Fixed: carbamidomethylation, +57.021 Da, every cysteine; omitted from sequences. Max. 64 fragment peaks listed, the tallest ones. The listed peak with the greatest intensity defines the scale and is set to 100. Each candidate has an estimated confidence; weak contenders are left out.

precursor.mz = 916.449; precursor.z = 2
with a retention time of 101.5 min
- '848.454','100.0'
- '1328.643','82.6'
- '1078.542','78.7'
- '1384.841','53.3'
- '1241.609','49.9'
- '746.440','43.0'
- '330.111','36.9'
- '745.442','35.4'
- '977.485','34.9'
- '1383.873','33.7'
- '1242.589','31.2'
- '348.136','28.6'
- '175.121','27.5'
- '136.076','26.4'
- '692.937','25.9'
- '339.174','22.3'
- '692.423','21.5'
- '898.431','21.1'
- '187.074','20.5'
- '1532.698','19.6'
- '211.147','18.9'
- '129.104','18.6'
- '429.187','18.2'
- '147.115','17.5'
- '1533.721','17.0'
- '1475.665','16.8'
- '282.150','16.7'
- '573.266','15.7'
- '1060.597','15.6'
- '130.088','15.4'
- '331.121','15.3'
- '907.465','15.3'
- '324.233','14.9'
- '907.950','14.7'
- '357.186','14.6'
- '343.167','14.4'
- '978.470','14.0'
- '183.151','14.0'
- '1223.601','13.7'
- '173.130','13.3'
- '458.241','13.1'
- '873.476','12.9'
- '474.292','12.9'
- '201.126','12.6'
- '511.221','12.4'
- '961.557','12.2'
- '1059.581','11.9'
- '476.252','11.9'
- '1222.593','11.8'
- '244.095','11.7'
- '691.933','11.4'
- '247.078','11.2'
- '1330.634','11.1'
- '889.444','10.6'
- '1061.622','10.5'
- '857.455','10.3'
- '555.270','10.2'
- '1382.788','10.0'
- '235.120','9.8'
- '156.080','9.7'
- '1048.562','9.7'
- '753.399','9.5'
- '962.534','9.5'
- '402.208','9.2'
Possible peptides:
1) EGLGFSYTEPNYWIR, very high
Modifications: none; Elemental formula: C86H118N20O25; Calculated mass: 1830.8577 Da; Cleavages seen: 7 of 14; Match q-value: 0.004; Protein match: Prolyl 3-hydroxylase 2 (P3H2, Q8IVL5); Protein positions: 387-401; Precursor neutral mass: 1830.883 Da; Peptide ends: one end was not made by the enzyme; Order not fixed by the main ion series: E1-G2, L3-F5, T8-E9, P10-Y12, W13-I14
Peak annotations: [(848.454, "y6"), (1328.643, "y10"), (1078.542, "y8"), (1241.609, "y9"), (175.121, "y1"), (136.076, "imm Y"), (339.174, "b4-H2O"), (187.074, "b2"), (282.150, "b3-H2O"), (1223.601, "y9-H2O"), (474.292, "y3")]

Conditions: Origin (species): Homo sapiens. Human proximal tubular HK-2 cells were exposed to sodium oxalate (with sodium selenite also studied) to investigate oxalate-induced injury and ferroptosis by label-free proteomics. These runs hold untreated HK-2 cells and sodium oxalate-treated cells, three replicates each. Conditions of this sample: strain: HK-2; material: cells. Proteolysis was carried out with trypsin. The spectra come from Q Exactive, and fragmentation was by HCD.